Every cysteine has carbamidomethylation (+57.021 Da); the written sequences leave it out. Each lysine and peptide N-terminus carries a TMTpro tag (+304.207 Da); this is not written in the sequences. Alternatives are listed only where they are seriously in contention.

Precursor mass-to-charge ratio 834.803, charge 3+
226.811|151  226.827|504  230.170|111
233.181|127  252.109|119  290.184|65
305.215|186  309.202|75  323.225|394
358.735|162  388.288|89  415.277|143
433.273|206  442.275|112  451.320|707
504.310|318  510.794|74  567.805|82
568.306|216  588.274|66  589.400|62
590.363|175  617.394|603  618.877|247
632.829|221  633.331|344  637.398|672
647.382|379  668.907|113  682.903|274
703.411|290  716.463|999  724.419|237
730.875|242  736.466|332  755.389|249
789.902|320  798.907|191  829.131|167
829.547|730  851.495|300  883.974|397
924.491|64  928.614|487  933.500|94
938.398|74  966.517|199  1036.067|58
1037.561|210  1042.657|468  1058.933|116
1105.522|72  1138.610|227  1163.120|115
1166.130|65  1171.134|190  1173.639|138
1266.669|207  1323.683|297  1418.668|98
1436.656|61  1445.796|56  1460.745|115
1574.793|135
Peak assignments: 451.320 = y1 +K, 637.398 = y2 +W, 736.466 = y3 +V, 851.495 = y4 +D, 966.517 = y5 +D, 1037.561 = y6 +A, 1138.610 = y7 +T, 1266.669 = y9 +GA, 1323.683 = y10 +G, 1460.745 = y11 +H, 730.875 = y11++, 1574.793 = y12 +N, 433.273 = b1 +Q, 504.310 = b2 +A, 617.394 = b3 +L, 716.463 = b4 +V, 829.547 = b5 +L, 928.614 = b6 +V, 1042.657 = b7 +N, 590.363 = b8++ +H, 618.877 = b9++ +G, 647.382 = b10++ +G, 682.903 = b11++ +A, 883.974 = b15++, 933.500 = b16++ +V, 724.419 = b12-H2O++, 924.491 = b16-H2O++, 589.400 = a3, 829.131 = prec-NH3+++, 252.109 = internal-NH, 305.215 = tag ion
Proposed sequence: QALVLVNHGGATADDVWK [0.99]
Formula: C100[13C]14H182N26[15N]4O32
Backbone bonds with an ion: 17 of 17
Source protein: UDP-N-acetylenolpyruvoylglucosamine reductase (murB, P61433)
Position in protein: 295-312

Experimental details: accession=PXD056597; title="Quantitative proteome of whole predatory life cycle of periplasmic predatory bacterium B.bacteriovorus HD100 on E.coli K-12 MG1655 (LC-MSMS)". Sample organism: Bdellovibrio bacteriovorus HD100. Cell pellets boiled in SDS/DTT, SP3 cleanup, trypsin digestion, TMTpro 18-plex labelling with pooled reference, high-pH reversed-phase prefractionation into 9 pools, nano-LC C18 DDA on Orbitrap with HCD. Sample details: strain: HD100 and K-12 MG1655; material: cell pellet; genotype: wild type; medium: Ca/HEPES buffer. Proteolysis: trypsin. Source instrument: Orbitrap Fusion Lumos.